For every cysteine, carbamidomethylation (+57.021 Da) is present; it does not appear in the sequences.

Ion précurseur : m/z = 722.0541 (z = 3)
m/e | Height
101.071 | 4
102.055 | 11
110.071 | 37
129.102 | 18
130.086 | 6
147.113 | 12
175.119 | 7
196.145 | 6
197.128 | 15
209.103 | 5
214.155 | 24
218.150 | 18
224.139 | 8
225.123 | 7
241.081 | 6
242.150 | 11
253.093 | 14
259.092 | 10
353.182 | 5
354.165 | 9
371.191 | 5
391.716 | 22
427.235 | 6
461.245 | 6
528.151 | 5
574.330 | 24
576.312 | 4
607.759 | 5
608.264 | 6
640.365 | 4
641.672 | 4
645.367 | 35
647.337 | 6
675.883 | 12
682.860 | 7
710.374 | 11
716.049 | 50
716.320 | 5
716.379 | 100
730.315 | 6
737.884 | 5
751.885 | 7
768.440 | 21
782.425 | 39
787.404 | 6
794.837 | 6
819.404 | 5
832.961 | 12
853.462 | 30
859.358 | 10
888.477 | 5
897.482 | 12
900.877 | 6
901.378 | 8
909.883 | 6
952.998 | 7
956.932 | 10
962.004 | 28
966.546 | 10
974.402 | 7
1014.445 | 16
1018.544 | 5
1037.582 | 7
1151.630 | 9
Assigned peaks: y1 +R (175.119), y4 +QSA (461.245), y5 +L (574.330), y6 +A (645.367), y7 +H (782.425), y7^2 (391.716), y8 +A (853.462), y8^2 (427.235), y9 +L (966.546), y10 +A (1037.582), y11 +N (1151.630), y11^2 (576.312), y12^2 +K (640.365), y13^2 +A (675.883), y15^2 +GK (768.440), y16^2 +E (832.961), y17^2 +E (897.482), y18^2 +E (962.004), y18^3 (641.672), y19^2 +L (1018.544), b2 +QL (242.150), b3 +E (371.191), y17-18^2 (888.477), y18-18^2 (952.998), b2-18 (224.139), b2-17 (225.123), b3-18 (353.182), b3-17 (354.165), b12-18^2 (647.337), b13-18^2 (682.860), b14-17^2 (751.885), b15-17^2 (787.404), a1 (101.071), a2 (214.155), p-18^3 (716.049), p-17^3 (716.379), int(AH) (209.103), int(EE-18) (241.081), int(EE) (259.092), imm(E) (102.055), imm(H) (110.071)
Rank 1: QLEEEGKAKNALAHALQSAR (confidence 0.99)
Precursor error: +0.4 ppm
Matched intensity: 75%
Bond coverage: 16 of 19
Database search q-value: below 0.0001
From protein: Myosin-6 (MYH6, P13533)
Residues: 1320-1339
Organism: Homo sapiens
Observed mass: 2163.140 Da

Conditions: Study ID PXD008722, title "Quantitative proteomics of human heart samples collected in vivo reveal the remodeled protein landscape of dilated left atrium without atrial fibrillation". The sample comes from Homo sapiens. Experimental condition: material: right atrium biopsy; clinical group: mitral valve regurgitation; fraction: 6. The sample was digested using trypsin. Fragmentation: HCD; instrument: Q Exactive.